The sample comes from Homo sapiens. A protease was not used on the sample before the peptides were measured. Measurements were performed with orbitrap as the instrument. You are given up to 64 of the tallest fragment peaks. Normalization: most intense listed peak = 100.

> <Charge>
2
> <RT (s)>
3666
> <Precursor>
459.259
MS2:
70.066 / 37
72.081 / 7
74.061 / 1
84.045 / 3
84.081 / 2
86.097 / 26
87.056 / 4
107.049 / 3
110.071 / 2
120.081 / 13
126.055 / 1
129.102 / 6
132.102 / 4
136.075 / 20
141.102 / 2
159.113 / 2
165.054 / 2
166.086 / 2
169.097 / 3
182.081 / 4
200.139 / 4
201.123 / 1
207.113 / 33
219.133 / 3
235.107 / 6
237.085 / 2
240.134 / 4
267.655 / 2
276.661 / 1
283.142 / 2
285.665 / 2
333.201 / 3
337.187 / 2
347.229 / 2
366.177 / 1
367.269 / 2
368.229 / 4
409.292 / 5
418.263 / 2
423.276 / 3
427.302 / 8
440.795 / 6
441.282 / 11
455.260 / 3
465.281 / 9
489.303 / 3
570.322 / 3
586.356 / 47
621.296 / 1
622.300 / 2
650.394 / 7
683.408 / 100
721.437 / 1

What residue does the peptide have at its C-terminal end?
Leucine or isoleucine, written L/I.

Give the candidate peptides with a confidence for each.
SFPPAAKSL
Probability: 0.99

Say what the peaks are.
- 70.066: immonium P
- 84.081: immonium K-NH3
- 86.097: immonium L/I
- 120.081: immonium F
- 132.102: y1
- 141.102: internal PA-CO
- 169.097: internal PA
- 200.139: internal AK
- 201.123: y2-H2O
- 207.113: a2
- 219.133: y2
- 235.107: b2
- 240.134: internal PAA
- 333.201: y7-H2O^2
- 337.187: internal PPAA
- 347.229: y3
- 368.229: internal PAAK
- 418.263: y4
- 455.260: internal PAAKS
- 465.281: internal PPAAK
- 489.303: y5
- 586.356: y6
- 683.408: y7

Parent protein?
DNA ligase 3 (LIG3, P49916), residues 363 to 371.

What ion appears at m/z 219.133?
For m/z 219.133, the assignment is y2: the last 2 residues (SL), charge 1+.

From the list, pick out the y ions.
y1, y2, y3, y4, y5, y6 and y7.

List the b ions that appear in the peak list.
b2.